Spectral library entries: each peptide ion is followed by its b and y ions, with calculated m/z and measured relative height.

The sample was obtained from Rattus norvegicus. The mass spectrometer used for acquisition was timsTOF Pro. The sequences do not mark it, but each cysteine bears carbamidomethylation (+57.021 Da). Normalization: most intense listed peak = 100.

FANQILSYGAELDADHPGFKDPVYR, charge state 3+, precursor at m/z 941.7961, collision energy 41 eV
333.156 26 b3
461.214 47 b4
534.303 35 y4
539.788 19 y9 2+
574.298 56 b5
608.317 19 y10 2+
649.330 14 y5
665.831 29 y11 2+
687.382 44 b6
701.349 14 y12 2+
758.863 16 y13 2+
774.414 11 b7
777.425 10 y6
815.405 45 y14 2+
879.926 27 y15 2+
915.444 22 y16 2+
937.478 41 b8
943.955 41 y17 2+
981.515 15 y8
994.499 19 b9
1025.487 27 y18 2+
1069.003 27 y19 2+
1078.568 17 y9
1125.545 100 y20 2+
1182.087 42 y21 2+
1215.627 8 y10
1246.116 4 y22 2+
1303.138 20 y23 2+
1325.135 6 b24 2+
1401.691 3 y12
1516.718 16 y13

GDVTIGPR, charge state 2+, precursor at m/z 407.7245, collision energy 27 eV
272.124 31 b3
272.172 23 y2
329.193 44 y3
373.172 40 b4
442.277 90 y4
543.277 26 b6
543.325 100 y5
642.393 26 y6

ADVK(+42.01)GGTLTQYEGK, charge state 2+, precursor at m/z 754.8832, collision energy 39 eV
204.134 64 y2
286.140 44 b3
333.177 29 y3
456.245 26 b4
496.240 57 y4
513.267 18 b5
570.288 25 b6
624.299 33 y5
671.336 29 b7
725.346 38 y6
784.420 25 b8
838.430 28 y7
885.468 18 b9
939.478 25 y8
996.500 41 y9
1013.526 26 b10
1053.521 100 y10
1176.589 23 b11
1223.627 15 y11
1305.632 4 b12

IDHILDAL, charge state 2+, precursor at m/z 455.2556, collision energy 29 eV
366.177 93 b3
479.261 100 b4
592.345 27 b5
707.372 80 b6
778.409 44 b7
796.420 10 y7